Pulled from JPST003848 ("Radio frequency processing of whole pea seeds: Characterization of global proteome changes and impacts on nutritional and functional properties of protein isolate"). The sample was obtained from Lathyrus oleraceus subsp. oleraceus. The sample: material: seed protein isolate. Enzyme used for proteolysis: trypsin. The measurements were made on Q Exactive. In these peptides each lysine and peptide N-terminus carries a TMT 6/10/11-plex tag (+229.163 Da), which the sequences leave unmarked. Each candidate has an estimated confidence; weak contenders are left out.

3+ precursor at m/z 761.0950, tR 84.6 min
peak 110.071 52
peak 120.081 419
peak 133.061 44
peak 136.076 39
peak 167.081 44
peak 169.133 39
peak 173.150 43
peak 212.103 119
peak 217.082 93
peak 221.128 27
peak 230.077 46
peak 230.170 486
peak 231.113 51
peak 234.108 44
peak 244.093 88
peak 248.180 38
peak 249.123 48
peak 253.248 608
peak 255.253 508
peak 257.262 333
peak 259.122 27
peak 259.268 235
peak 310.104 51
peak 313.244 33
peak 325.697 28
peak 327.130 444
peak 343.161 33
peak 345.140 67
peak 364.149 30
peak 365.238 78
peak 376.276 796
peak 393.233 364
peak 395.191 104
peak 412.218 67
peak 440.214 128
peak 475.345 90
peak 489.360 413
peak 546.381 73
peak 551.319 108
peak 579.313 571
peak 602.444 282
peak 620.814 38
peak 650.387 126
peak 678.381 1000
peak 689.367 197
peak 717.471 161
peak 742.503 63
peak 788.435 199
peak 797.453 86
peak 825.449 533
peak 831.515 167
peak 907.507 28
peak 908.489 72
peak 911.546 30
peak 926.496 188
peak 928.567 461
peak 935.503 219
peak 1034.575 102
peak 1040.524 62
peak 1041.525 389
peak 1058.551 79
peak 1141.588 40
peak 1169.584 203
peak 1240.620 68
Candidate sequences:
#1 YWVFTDQALPNDLIK [firm]
Modifications: only the fixed ones
Theoretical neutral mass: 2280.2560 Da
Share of listed intensity explained: 71%
Backbone bonds with an ion: 14 of 14
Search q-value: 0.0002
Order not shown by the fragments: none
Peak labels:
peak 110.071 52 "?"
peak 120.081 419 "imm(F)"
peak 133.061 44 "?"
peak 136.076 39 "imm(Y)"
peak 167.081 44 "?"
peak 169.133 39 "?"
peak 173.150 43 "?"
peak 212.103 119 "int PN"
peak 217.082 93 "int TD"
peak 221.128 27 "int FT-28"
peak 230.077 46 "int ND"
peak 230.170 486 "cleaved tag"
peak 231.113 51 "int FT-18"
peak 234.108 44 "?"
peak 244.093 88 "int DQ"
peak 248.180 38 "?"
peak 249.123 48 "int FT"
peak 253.248 608 "?"
peak 255.253 508 "?"
peak 257.262 333 "?"
peak 259.122 27 "?"
peak 259.268 235 "?"
peak 310.104 51 "?"
peak 313.244 33 "?"
peak 325.697 28 "?"
peak 327.130 444 "int PND"
peak 343.161 33 "int NDL"
peak 345.140 67 "int TDQ"
peak 364.149 30 "int FTD"
peak 365.238 78 "a1"
peak 376.276 796 "y1"
peak 393.233 364 "b1"
peak 395.191 104 "?"
peak 412.218 67 "?"
peak 440.214 128 "int LPND"
peak 475.345 90 "?"
peak 489.360 413 "y2"
peak 546.381 73 "?"
peak 551.319 108 "a2"
peak 579.313 571 "b2"
peak 602.444 282 "y3"
peak 620.814 38 "?"
peak 650.387 126 "a3"
peak 678.381 1000 "b3"
peak 689.367 197 "?"
peak 717.471 161 "y4"
peak 742.503 63 "?"
peak 788.435 199 "?"
peak 797.453 86 "a4"
peak 825.449 533 "b4"
peak 831.515 167 "y5"
peak 907.507 28 "?"
peak 908.489 72 "b5-18"
peak 911.546 30 "y6-17"
peak 926.496 188 "b5"
peak 928.567 461 "y6"
peak 935.503 219 "?"
peak 1034.575 102 "?"
peak 1040.524 62 "?"
peak 1041.525 389 "b6"
peak 1058.551 79 "?"
peak 1141.588 40 "a7"
peak 1169.584 203 "b7"
peak 1240.620 68 "b8"